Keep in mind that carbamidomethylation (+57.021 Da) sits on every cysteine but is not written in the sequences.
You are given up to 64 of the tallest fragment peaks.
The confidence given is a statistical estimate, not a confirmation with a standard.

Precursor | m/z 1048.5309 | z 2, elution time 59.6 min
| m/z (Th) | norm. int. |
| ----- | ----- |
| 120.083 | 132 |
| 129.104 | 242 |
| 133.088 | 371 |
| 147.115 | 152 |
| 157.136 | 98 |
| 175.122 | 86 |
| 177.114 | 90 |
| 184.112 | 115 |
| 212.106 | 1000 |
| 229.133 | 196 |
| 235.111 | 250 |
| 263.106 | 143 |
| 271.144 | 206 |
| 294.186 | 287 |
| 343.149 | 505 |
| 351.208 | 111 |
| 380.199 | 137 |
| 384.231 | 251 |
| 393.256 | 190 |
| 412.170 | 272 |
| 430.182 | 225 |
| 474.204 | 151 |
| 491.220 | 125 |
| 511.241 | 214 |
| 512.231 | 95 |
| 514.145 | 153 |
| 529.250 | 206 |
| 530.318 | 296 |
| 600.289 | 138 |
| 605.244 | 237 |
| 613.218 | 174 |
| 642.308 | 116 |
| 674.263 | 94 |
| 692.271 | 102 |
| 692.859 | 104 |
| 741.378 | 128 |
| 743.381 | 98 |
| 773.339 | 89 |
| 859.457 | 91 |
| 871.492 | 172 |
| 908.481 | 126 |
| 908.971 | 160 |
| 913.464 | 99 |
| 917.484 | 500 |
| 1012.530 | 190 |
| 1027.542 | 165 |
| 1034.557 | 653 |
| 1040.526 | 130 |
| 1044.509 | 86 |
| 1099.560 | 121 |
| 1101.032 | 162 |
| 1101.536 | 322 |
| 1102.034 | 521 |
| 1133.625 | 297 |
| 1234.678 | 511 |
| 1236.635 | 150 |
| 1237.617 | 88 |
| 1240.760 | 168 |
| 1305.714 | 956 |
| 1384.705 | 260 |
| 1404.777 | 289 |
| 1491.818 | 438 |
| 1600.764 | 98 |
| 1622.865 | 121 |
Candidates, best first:
1. DFPNMSVATVYNNLHVFK	99%
Mods: none; Explained intensity: 60%; Protein match: Transcriptional regulator (Fur family) Peroxide operon regulator PerR (perR, A0A1D2LFS7); Observed mass: 2095.047 Da
Fragment annotation: 120.083 -> imm(F) | 129.104 -> y1-H2O | 147.115 -> y1 | 184.112 -> int PN-CO | 212.106 -> int PN | 235.111 -> a2 | 263.106 -> b2 | 294.186 -> y2 | 343.149 -> int PNM | 393.256 -> y3 | 430.182 -> int PNMS | 474.204 -> b4 | 529.250 -> int PNMSV | 530.318 -> y4 | 600.289 -> int PNMSVA | 605.244 -> b5 | 674.263 -> b6-H2O | 773.339 -> b7-H2O | 871.492 -> y7 | 908.481 -> y16-H2O²⁺ | 908.971 -> y16-NH3²⁺ | 917.484 -> y16²⁺ | 1034.557 -> y8 | 1133.625 -> y9 | 1234.678 -> y10 | 1305.714 -> y11 | 1404.777 -> y12 | 1491.818 -> y13 | 1622.865 -> y14

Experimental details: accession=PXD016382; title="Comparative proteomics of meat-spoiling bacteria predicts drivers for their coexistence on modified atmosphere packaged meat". Conditions of this sample: material: bacterial cells; medium: meat simulation medium; time: exponential growth phase. Proteins were cut into peptides with trypsin. Acquired on Q Exactive HF-X with HCD.